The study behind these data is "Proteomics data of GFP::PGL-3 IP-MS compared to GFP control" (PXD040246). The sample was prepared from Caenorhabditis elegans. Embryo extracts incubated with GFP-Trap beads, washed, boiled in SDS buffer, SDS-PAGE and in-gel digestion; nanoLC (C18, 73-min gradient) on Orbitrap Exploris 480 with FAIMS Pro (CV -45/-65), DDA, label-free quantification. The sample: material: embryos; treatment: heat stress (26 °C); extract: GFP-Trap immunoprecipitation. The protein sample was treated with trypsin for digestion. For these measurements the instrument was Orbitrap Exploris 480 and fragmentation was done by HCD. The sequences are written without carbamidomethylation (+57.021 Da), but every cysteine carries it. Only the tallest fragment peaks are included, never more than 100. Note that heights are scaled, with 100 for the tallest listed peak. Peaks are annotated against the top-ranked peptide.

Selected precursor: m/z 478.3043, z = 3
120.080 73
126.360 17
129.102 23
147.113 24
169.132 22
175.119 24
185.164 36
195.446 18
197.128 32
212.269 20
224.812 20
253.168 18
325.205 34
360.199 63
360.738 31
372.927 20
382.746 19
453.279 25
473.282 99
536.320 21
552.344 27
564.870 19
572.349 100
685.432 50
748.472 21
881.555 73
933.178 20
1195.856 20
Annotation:
175.119 → y1 +R
360.199 → y3 +AN
473.282 → y4 +L
572.349 → y5 +V
685.432 → y6 +L
881.555 → y8 +PV
197.128 → b2 +VP
552.344 → b5 +NKI
325.205 → b6²⁺ +P
748.472 → b7 +V
169.132 → a2
453.279 → internal PNKI
Call: VPNKIPVLVLANR
Match confidence: confident
Close rivals: -
Modified residues: none
Theoretical neutral mass: 1431.8926 Da
Order not shown by the fragments: V1-P2, N3-I5, A11-N12